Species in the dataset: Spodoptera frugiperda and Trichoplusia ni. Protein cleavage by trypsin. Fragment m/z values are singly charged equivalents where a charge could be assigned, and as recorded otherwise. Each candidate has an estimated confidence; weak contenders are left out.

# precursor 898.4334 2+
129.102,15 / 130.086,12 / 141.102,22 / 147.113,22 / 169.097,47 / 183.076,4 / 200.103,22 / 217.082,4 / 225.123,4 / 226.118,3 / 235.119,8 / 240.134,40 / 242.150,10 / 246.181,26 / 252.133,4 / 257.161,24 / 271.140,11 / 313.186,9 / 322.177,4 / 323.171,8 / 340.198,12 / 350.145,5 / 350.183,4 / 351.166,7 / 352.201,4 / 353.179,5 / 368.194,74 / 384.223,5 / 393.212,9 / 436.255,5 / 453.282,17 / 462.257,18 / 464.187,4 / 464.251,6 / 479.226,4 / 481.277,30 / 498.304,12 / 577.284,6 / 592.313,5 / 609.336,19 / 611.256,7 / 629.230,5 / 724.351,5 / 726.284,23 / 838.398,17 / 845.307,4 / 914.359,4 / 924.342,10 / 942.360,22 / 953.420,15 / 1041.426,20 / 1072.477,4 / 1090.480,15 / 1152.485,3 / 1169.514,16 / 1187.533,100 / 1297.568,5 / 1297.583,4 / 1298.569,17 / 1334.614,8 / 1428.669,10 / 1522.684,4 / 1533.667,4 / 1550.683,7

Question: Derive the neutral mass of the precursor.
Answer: Take the m/z, subtract 1.00728, multiply what remains by 2, and you get 1794.852 Da.

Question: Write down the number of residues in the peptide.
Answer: Residues: 16.

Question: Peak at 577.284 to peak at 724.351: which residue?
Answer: Observed difference: 147.067. Matching residue: phenylalanine (F). Residue mass: 147.068.

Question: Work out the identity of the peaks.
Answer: 147.11 y(1), 246.18 y(2), 462.26 y(4), 577.28 y(5), 724.35 y(6), 838.40 y(7), 953.42 y(8), 1090.48 y(9), 1187.53 y(10), 1428.67 y(12), 169.10 b(2), 240.13 b(3), 368.19 b(4), 481.28 b(5), 609.34 b(6), 1334.61 b(12), 1550.68 b(14), 129.10 y(1)-H2O, 130.09 y(1)-NH3, 1072.48 y(9)-H2O, 1169.51 y(10)-H2O, 1297.58 y(11)-H2O, 1298.57 y(11)-NH3, 350.18 b(4)-H2O, 351.17 b(4)-NH3, 464.25 b(5)-NH3, 592.31 b(6)-NH3, 1533.67 b(14)-NH3, 141.10 a(2), 340.20 a(4), 453.28 a(5), 1522.68 a(14), 200.10 internal AQ, 217.08 internal SE, 226.12 internal QP, 235.12 internal PH, 242.15 internal QL, 271.14 internal AAQ, 313.19 internal AQL, 350.15 internal PHD, 384.22 internal AAQL, 464.19 internal PHDN, 611.26 internal PHDNF, 726.28 internal PHDNFD

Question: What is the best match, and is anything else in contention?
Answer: PAAQLQPHDNFDSEVK
Probability correct: 0.99
Close rivals: none

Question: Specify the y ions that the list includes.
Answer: y1, y2, y4, y5, y6, y7, y8, y9, y10 and y12.

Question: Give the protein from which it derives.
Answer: SFRICE_021413 (SFRICE_021413, A0A2H1WKU2, Spodoptera frugiperda), residues 54 to 69; number of other genes with the same peptide: 2.